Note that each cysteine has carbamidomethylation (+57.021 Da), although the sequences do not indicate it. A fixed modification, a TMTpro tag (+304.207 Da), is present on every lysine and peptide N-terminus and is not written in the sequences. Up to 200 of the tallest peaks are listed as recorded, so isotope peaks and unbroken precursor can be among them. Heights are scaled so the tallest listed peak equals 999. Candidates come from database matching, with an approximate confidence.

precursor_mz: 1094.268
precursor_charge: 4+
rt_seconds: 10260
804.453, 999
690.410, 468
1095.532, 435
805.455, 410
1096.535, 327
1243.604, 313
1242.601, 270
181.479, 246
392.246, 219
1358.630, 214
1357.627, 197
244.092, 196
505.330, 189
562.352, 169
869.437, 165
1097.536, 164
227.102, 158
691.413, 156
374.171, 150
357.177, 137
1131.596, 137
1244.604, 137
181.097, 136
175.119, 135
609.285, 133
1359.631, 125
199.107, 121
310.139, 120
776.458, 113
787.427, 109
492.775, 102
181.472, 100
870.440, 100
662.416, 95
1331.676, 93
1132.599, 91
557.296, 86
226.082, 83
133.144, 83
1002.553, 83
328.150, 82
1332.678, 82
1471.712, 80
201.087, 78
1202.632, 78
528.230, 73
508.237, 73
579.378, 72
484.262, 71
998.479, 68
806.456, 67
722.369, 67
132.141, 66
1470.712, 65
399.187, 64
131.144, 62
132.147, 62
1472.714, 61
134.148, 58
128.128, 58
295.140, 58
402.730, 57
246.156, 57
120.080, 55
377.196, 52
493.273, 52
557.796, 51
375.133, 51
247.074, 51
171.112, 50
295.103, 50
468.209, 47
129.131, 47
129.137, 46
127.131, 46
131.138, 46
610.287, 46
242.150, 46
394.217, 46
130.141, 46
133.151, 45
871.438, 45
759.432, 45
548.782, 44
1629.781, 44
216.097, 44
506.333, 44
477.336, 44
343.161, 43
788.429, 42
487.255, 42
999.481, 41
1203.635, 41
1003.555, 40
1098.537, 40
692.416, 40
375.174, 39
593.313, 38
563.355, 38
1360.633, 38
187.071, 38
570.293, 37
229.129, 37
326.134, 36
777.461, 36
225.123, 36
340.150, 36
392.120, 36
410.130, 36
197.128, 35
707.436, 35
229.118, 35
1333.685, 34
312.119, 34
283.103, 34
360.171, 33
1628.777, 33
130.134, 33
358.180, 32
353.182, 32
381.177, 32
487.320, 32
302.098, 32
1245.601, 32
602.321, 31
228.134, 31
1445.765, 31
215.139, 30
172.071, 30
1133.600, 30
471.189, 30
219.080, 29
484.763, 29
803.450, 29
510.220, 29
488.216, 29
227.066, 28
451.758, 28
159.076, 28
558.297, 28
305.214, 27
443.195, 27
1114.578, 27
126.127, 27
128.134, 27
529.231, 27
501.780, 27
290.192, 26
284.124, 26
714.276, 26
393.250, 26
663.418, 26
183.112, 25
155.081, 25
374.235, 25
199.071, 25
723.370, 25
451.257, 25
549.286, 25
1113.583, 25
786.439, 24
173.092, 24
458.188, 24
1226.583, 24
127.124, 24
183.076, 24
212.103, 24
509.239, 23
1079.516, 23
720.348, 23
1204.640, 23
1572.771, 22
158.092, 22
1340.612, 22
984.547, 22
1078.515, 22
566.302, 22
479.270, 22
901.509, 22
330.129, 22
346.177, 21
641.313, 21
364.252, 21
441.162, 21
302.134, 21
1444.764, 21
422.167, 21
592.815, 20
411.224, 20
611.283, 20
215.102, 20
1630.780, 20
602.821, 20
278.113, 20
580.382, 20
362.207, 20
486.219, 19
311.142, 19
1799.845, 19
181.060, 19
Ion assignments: immonium F at 120.080 | reporter at 126.127 | reporter at 127.124 | reporter at 127.131 | reporter at 128.128 | reporter at 128.134 | reporter at 129.131 | reporter at 129.137 | reporter at 130.134 | reporter at 130.141 | reporter at 131.138 | reporter at 131.144 | reporter at 132.141 | reporter at 132.147 | reporter at 133.144 | reporter at 133.151 | reporter at 134.148 | y1-NH3 at 158.092 | int. GT at 159.076 | int. LG at 171.112 | int. GN at 172.071 | int. EA-CO at 173.092 | y1 at 175.119 | int. PT-H2O at 181.097 | int. EA-H2O at 183.076 | int. DA at 187.071 | int. TI-H2O at 197.128 | int. PT at 199.107 | int. EA at 201.087 | int. NP at 212.103 | int. VD at 215.102 | int. TI at 215.139 | int. QD-CO at 216.097 | int. DM-CO at 219.080 | int. PE at 227.102 | int. IN at 228.134 | int. EV at 229.118 | y2-NH3 at 229.129 | int. LQ at 242.150 | int. QD at 244.092 | y2 at 246.156 | int. DM at 247.074 | int. TEA-H2O at 284.124 | int. DAD at 302.098 | int. TEA at 302.134 | whole tag at 305.214 | int. PTE-H2O at 310.139 | int. PTE-H2O M+1 at 311.142 | int. EAE-H2O at 312.119 | int. PTE at 328.150 | int. EAE at 330.129 | int. NEV at 343.161 | int. LTM at 346.177 | int. LQD at 357.177 | int. LQD M+1 at 358.180 | y3-NH3 at 360.171 | int. FLT at 362.207 | a1 at 364.252 | int. FPE at 374.171 | int. QDM at 375.133 | int. FPE M+1 at 375.174 | y3 at 377.196 | b1 at 392.246 | b1 M+1 at 393.250 | int. PTEA at 399.187 | int. NEVD at 458.188 | a2 at 477.336 | int. ELQD at 486.219 | int. PEFL at 487.255 | b2-H2O at 487.320 | int. LQDM at 488.216 | b2 at 505.330 | b2 M+1 at 506.333 | y4 at 508.237 | y4 M+1 at 509.239 | int. PTEAE at 528.230 | int. PTEAE M+1 at 529.231 | b3 at 562.352 | b3 M+1 at 563.355 | y5 at 609.285 | y5 M+1 at 610.287 | int. PTEAEL at 641.313 | a4 at 662.416 | a4 M+1 at 663.418 | b4 at 690.410 | b4 M+1 at 691.413 | b4 M+2 at 692.416 | y6 at 722.369 | y6 M+1 at 723.370 | a5 at 776.458 | a5 M+1 at 777.461 | b5-H2O at 786.439 | b5-NH3 at 787.427 | b5-NH3 M+1 at 788.429 | b5 at 804.453 | b5 M+1 at 805.455 | b5 M+2 at 806.456 | y7 at 869.437 | y7 M+1 at 870.440 | y7 M+2 at 871.438 | b6 at 901.509 | b7-H2O at 984.547 | y8 at 998.479 | y8 M+1 at 999.481 | b7 at 1002.553 | b7 M+1 at 1003.555 | y9-NH3 at 1078.515 | y9-NH3 M+1 at 1079.516 | b8-H2O at 1113.583 | b8-NH3 at 1114.578 | b8 at 1131.596 | b8 M+1 at 1132.599 | b8 M+2 at 1133.600 | b9 at 1202.632 | b9 M+1 at 1203.635 | b9 M+2 at 1204.640 | y10 at 1242.601 | y10 M+1 at 1243.604 | y10 M+2 at 1244.604 | y10 M+3 at 1245.601 | b10 at 1331.676 | b10 M+1 at 1332.678 | b10 M+2 at 1333.685 | y11-NH3 at 1340.612 | y11 at 1357.627 | y11 M+1 at 1358.630 | y11 M+2 at 1359.631 | y11 M+3 at 1360.633 | b11 at 1444.764 | b11 M+1 at 1445.765 | y12 at 1470.712 | y12 M+1 at 1471.712 | y12 M+2 at 1472.714 | y14 at 1628.777 | y14 M+1 at 1629.781 | y14 M+2 at 1630.780 | y16 at 1799.845
Proposed peptide: SLGQNPTEAELQDMINEVDADGNGTIDFPEFLTMMAR (confident)
Molecular formula: C180[13C]7H294N46[15N]2O66S3
Calculated monoisotopic mass: 4373.0462 Da
Explained intensity: 76%
Bonds covered: 24 of 36
Order not fixed by the main ion series: Q12-D21, G22-N23, G24-T25, F28-P29

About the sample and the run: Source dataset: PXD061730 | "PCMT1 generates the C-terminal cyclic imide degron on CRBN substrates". The study covers Homo sapiens and Mus musculus. Urea lysis, reduction and alkylation, methanol-chloroform precipitation, Lys-C/trypsin digestion, TMTpro 16-plex labelling, high-pH reverse-phase fractionation into 20 pooled fractions, LC-MS/MS on an Orbitrap Eclipse. Sample conditions: run type: fraction series; material: hippocampus; tmt channels: wild type and Crbn knockout mice (4 each); fraction: 10. Digestion protease: trypsin. Instrument = Orbitrap Eclipse; fragmentation = HCD.